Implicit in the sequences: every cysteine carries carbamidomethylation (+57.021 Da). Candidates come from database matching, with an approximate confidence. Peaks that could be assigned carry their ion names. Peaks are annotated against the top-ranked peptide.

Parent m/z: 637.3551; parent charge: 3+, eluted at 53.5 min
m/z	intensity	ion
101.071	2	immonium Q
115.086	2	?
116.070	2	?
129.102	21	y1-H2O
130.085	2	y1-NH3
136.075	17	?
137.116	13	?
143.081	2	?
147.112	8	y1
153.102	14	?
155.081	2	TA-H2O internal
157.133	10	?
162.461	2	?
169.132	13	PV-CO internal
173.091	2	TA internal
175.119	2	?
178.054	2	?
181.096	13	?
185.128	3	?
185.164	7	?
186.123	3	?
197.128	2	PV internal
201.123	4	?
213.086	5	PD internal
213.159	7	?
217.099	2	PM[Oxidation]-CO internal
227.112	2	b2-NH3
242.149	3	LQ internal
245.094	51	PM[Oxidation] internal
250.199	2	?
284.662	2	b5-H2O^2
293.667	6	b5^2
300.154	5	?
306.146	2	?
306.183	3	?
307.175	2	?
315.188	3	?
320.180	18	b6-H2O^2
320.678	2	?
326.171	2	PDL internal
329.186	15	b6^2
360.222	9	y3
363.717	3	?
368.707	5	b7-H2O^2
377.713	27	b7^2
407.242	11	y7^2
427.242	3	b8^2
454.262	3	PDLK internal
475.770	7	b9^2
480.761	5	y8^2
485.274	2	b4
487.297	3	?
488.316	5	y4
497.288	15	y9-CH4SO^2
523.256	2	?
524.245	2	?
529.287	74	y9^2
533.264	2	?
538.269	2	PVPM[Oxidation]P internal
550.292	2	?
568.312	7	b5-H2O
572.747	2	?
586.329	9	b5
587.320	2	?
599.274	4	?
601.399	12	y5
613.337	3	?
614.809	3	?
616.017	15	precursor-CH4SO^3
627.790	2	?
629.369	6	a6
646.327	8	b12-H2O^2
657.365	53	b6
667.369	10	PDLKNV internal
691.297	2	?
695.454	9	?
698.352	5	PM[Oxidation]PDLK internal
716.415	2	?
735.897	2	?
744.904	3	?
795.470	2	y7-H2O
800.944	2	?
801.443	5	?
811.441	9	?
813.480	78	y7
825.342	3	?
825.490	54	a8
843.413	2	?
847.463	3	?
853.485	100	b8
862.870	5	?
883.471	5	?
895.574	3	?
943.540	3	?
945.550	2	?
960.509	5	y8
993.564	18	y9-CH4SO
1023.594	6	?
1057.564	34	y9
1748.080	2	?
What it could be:
  SRLQTAPVPM[Oxidation]PDLKNVK 99%
Mods: oxidation on M10; Molecular formula: C83H144N24O25S; Calculated mass: 1909.0455 Da; Explained intensity: 77%; Bonds covered: 11 of 16; From protein: Microtubule-associated protein tau (MAPT, P10636); Observed mass: 1909.043 Da

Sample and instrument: Sample origin: Homo sapiens. Sample conditions: material: UPS1 protein standard spike-in; dose: 600 fmol UPS1; method: Q Exactive shotgun LC-MS/MS. Digestion of the proteins employed trypsin. Fragmentation used: HCD.